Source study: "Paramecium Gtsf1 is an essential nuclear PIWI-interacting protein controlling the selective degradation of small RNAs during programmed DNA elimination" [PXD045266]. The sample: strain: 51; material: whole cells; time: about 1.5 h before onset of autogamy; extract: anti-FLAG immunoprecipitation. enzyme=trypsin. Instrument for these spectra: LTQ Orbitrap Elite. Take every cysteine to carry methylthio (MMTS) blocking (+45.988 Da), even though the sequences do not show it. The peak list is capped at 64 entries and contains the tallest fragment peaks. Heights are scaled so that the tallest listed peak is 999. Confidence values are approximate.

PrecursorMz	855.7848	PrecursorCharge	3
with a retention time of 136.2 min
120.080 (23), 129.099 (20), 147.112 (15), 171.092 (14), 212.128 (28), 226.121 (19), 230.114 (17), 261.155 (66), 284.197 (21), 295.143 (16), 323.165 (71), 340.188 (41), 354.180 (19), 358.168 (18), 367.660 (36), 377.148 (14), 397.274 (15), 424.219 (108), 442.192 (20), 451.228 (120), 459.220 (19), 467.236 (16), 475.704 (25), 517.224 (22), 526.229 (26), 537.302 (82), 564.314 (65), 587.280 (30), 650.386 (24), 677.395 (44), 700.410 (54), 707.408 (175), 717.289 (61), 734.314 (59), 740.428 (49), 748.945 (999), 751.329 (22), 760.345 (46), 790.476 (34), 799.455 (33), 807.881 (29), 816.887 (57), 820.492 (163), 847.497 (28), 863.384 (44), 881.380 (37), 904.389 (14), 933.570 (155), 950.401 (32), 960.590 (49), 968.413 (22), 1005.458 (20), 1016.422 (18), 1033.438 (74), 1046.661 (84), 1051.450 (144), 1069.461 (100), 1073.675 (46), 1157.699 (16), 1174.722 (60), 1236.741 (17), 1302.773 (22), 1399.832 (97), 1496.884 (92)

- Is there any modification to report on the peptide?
  Yes. On the peptide: oxidation on M6.

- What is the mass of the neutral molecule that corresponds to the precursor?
  2564.333 Da, which is the difference m/z − 1.00728 multiplied by 3.

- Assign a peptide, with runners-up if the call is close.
  1. QTQTQM(ox)FSTPPQQLILGIIYNK [0.99]

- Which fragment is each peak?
  748.945 y13++, 707.408 y6+, 820.492 y7+, 933.570 y8+, 1051.450 b9-H2O+, 451.228 internal PPQQ, 424.219 y3+, 1069.461 b9+, 1399.832 y12+, 1496.884 y13+, 1046.661 y9+, 537.302 y4+, 261.155 y2+, 564.314 internal PPQQL, 717.289 b6-NH3+, 1174.722 y10+, 734.314 b6+, 740.428 y13-NH3++, 677.395 internal PPQQLI, 881.380 b7+, 950.401 b8-H2O+, 587.280 b5+, 650.386 y5+, 120.080 immonium F, 968.413 b8+, 1302.773 y11+, 284.197 internal ILG, 442.192 b4-NH3+, 1005.458 b9-CH4SO+, 226.121 internal PQ, 459.220 b4+, 358.168 b3+, 230.114 b2+, 1157.699 y10-NH3+, 147.112 y1+, 377.148 internal TQM(ox)